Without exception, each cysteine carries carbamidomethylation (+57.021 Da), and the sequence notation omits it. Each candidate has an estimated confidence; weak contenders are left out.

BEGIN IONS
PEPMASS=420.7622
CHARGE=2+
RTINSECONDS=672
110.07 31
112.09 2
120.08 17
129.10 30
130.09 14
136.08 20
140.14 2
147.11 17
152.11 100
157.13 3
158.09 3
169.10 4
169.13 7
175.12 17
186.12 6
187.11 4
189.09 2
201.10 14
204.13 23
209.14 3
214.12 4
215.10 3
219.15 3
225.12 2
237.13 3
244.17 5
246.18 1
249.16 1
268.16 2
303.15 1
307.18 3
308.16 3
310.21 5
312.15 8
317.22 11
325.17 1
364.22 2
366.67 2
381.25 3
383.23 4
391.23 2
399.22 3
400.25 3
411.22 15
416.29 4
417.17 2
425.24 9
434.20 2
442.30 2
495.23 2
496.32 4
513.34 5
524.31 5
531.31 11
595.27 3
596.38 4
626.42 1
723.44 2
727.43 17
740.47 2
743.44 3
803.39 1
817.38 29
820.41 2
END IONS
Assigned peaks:
mz,ion
129.10,y1-H2O
204.13,y2
147.11,y1
727.43,y6
411.22,int(K[Crotonyl]DV)
130.09,y1-NH3
317.22,y3
531.31,y5
425.24,b3
186.12,y2-H2O
310.21,b2
524.31,b4
416.29,y4
496.32,a4
187.11,y2-NH3
364.22,y6^2+
Best hit: IK[Crotonyl]DVIGK (almost certain, 99%)
PTMs: crotonylation on K2
Chemical formula: C39H69N9O11
Explained intensity: 34%
Bonds covered: 6 of 6
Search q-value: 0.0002
Protein: Polyribonucleotide nucleotidyltransferase (pnp, Q8X9M3)
Protein positions: 565-571
Protein's organism: Escherichia coli
Observed mass: 839.510 Da

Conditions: Derived from Escherichia coli. Sample conditions: material: whole-cell protein; genotype: wild type; extract: crotonyl-lysine peptide enrichment. The digest was prepared with trypsin. Data were collected with HCD fragmentation on Q Exactive.